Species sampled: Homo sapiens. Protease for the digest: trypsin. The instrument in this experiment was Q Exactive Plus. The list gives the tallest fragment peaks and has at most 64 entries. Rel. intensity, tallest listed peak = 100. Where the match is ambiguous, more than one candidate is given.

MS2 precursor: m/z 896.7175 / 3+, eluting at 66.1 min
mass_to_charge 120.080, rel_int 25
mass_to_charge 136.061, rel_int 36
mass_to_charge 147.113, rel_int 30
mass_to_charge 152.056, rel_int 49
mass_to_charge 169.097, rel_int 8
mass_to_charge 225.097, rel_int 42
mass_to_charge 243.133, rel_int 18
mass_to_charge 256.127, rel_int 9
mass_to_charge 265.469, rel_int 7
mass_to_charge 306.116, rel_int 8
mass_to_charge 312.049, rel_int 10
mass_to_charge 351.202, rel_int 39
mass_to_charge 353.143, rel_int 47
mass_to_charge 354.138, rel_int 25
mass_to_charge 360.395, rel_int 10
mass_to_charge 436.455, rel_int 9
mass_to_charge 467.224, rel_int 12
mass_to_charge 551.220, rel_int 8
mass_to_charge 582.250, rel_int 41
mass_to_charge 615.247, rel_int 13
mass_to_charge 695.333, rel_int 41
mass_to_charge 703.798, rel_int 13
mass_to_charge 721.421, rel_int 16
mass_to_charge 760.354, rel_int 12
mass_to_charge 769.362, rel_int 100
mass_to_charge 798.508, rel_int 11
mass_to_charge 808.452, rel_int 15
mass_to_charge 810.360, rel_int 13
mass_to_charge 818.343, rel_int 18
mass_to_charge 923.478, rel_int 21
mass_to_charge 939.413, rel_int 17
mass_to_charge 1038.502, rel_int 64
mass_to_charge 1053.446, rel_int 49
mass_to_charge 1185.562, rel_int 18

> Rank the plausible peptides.
SHELDIDENPAS[Phospho]DFDDSGSLLGFK
Match confidence: 0.99

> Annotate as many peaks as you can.
120.080	immonium F
147.113	y1+
169.097	PA internal
225.097	b2+
243.133	EL internal
351.202	y3+
354.138	b3+
467.224	b4+
582.250	b5+
695.333	b6+
721.421	y7+
769.362	y15-H3PO4++
808.452	y8+
810.360	b7+
818.343	y15++
923.478	y9+
939.413	b8+
1038.502	y10+
1053.446	b9+
1185.562	y11+

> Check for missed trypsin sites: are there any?
No.

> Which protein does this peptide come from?
Trimethylguanosine synthase (TGS1, Q96RS0), residues 427 to 450.

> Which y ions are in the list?
y1, y3, y7, y8, y9, y10, y11 and y15.